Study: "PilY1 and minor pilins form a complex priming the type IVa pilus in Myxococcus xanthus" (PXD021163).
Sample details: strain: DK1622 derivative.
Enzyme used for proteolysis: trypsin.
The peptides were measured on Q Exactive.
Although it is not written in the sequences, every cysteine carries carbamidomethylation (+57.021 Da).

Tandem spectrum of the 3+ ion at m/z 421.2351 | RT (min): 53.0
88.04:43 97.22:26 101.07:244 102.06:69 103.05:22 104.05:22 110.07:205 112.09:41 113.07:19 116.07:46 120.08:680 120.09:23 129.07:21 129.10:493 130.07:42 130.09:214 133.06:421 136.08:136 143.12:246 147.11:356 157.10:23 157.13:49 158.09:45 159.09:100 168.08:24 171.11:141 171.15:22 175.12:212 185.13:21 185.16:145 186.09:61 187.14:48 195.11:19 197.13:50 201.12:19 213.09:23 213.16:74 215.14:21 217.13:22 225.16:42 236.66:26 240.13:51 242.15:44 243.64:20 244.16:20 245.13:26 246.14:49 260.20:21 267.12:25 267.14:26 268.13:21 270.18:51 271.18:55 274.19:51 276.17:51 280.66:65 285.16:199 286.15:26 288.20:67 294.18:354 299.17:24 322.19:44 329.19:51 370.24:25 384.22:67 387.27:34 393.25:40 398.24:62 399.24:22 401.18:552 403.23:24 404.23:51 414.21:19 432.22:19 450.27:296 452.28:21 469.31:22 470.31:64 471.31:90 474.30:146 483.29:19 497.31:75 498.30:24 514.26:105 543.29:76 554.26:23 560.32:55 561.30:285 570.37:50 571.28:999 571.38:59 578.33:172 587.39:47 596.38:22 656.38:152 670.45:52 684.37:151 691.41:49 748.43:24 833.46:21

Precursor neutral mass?
Computed: 1260.683 Da. Method: (m/z − 1.00728) × 3.

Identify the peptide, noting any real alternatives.
REDLGLQGVFK
How sure: 99%

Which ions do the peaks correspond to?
{"immonium D": 88.04, "immonium Q": 101.07, "immonium E": 102.06, "immonium R-NH3": 112.09, "immonium F": 120.08, "y1-H2O": 129.10, "y1-NH3": 130.09, "internal LG-CO": 143.12, "y1": 147.11, "internal GV": 157.10, "internal QG-CO": 158.09, "internal LG": 171.11, "internal QG": 186.09, "y3++": 197.13, "internal LQ": 242.15, "y2-H2O": 276.17, "internal QGV": 285.16, "b2": 286.15, "y2": 294.18, "internal GLQ": 299.17, "y3": 393.25, "internal LQGV": 398.24, "b3": 401.18, "y4": 450.27, "b4": 514.26, "a5": 543.29, "b5-NH3": 554.26, "y5-NH3": 561.30, "b5": 571.28, "y5": 578.33, "a6": 656.38, "b6": 684.37, "y6": 691.41, "y7": 748.43}

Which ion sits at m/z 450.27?
At m/z 450.27: y4, corresponding to the last 4 residues (GVFK), charge 1+.

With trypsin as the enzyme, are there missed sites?
The number of missed sites is 1: after R1.

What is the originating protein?
DNA-directed RNA polymerase subunit beta (rpoB, Q1D7U3), residues 48 to 58.